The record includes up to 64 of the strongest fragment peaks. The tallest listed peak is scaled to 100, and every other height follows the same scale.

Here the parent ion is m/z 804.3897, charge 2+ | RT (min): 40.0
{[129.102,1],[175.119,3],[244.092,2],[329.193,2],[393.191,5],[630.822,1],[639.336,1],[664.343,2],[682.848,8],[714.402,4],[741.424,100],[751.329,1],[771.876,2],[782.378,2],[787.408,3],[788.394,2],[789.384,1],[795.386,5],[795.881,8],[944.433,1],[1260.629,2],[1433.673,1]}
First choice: NESPTTASRPFSASR
Posterior probability: 90%
Not ruled out: nothing close
Modified residues: none | Explained intensity: 21% | Backbone bonds with an ion: 4 of 14 | Measured neutral mass: 1606.765 Da
Identified fragments:
y1 175.119
b2 244.092
y12-NH3 2+ 630.822
y12 2+ 639.336
y6 664.343
y13 2+ 682.848
precursor-H2O 2+ 795.386
precursor-NH3 2+ 795.881
b9 944.433
y12-NH3 1260.629
b14 1433.673

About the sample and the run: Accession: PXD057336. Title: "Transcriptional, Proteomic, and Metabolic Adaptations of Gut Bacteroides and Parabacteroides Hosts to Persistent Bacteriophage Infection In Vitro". Peptides were generated by digestion with trypsin. The instrument was Orbitrap Exploris 480, and the fragmentation method was HCD.